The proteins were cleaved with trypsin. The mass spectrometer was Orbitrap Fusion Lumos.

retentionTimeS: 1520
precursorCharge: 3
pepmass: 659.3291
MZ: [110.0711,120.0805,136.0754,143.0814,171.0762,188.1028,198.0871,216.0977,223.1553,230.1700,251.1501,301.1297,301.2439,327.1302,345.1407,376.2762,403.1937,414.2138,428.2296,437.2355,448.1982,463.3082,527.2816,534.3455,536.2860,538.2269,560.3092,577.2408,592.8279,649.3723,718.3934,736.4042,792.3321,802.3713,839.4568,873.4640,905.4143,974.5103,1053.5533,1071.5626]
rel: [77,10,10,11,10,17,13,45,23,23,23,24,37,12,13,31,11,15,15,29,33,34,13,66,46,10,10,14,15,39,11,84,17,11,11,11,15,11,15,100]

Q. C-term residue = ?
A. Lysine, K.

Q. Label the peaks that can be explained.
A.
* 376.2762 = y(1) +K[TMT6plex]
* 463.3082 = y(2) +S
* 534.3455 = y(3) +A
* 649.3723 = y(4) +D
* 736.4042 = y(5) +S
* 873.4640 = y(6) +H
* 437.2355 = y(6)(2+)
* 974.5103 = y(7) +T
* 1071.5626 = y(8) +P
* 536.2860 = y(8)(2+)
* 592.8279 = y(9)(2+) +I
* 216.0977 = b(2) +NT
* 345.1407 = b(3) +E
* 792.3321 = b(6) +FYH
* 905.4143 = b(7) +I
* 223.1553 = y(2)-18(2+)
* 718.3934 = y(5)-18
* 428.2296 = y(6)-18(2+)
* 1053.5533 = y(8)-18
* 527.2816 = y(8)-18(2+)
* 198.0871 = b(2)-18
* 327.1302 = b(3)-18
* 188.1028 = a(2)
* 251.1501 = int(HI)
* 301.1297 = int(YH)
* 414.2138 = int(YHI)
* 448.1982 = int(FYH)
* 538.2269 = int(PTHSD)
* 577.2408 = int(EFYH)
* 110.0711 = H immonium
* 120.0805 = F immonium
* 136.0754 = Y immonium
* 230.1700 = cleaved tag

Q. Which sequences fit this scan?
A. NTEFYHIPTHSDASK[TMT6plex]
Match probability: 0.99